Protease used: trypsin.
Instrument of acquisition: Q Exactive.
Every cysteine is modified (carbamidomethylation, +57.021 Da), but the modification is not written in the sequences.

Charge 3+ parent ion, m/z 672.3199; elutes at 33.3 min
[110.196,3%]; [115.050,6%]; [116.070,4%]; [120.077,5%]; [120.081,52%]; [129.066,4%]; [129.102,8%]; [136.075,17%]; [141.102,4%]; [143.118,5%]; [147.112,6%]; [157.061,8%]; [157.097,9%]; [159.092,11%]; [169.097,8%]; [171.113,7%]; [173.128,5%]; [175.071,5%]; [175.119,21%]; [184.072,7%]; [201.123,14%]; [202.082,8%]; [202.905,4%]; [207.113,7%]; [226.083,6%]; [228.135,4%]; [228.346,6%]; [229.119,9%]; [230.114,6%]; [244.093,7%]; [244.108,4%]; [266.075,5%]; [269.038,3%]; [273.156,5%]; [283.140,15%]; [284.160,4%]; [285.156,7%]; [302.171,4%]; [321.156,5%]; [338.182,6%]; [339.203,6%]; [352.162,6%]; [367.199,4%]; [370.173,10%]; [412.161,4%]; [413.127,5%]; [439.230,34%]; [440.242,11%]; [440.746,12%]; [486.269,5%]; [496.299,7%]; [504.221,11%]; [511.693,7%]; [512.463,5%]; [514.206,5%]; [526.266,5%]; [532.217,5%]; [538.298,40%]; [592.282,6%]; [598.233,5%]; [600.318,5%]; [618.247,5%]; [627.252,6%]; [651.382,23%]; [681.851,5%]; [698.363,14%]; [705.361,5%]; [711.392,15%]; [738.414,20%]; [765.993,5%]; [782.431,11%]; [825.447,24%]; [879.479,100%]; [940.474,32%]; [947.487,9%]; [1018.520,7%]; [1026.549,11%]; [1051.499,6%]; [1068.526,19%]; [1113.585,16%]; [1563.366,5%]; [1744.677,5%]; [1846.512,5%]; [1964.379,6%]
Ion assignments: 538.298 -> y(4), 439.230 -> y(3), 940.474 -> y(8), 825.447 -> y(7), 651.382 -> y(5), 175.119 -> y(1), 738.414 -> y(6), 1068.526 -> y(9), 136.075 -> immonium Y, 504.221 -> a(6), 159.092 -> immonium W, 202.082 -> b(3), 184.072 -> b(3)-H2O, 338.182 -> y(2), 115.050 -> b(2), 1051.499 -> y(9)-NH3, 514.206 -> b(6)-H2O, 532.217 -> b(6), 321.156 -> y(2)-NH3, 284.160 -> internal SLT-H2O, 302.171 -> internal SLT
Sequences that fit:
  GGSSGWGGSLTQDSSLVTYR (high, 99%)
Modifications: none; Calculated mass: 2013.9392 Da; Share of listed intensity explained: 35%; Bond coverage: 12 of 19; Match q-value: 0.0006; Order not shown by the fragments: S4-W6, G7-T11
Likely also present: VGLNFSPGQSFPASQAHLR (3+, m/z 671.68): 157.097 -> b(2), 496.299 -> y(4), 711.392 -> y(6), 782.431 -> y(7), 879.479 -> y(8), 1026.549 -> y(9), 1113.585 -> y(10)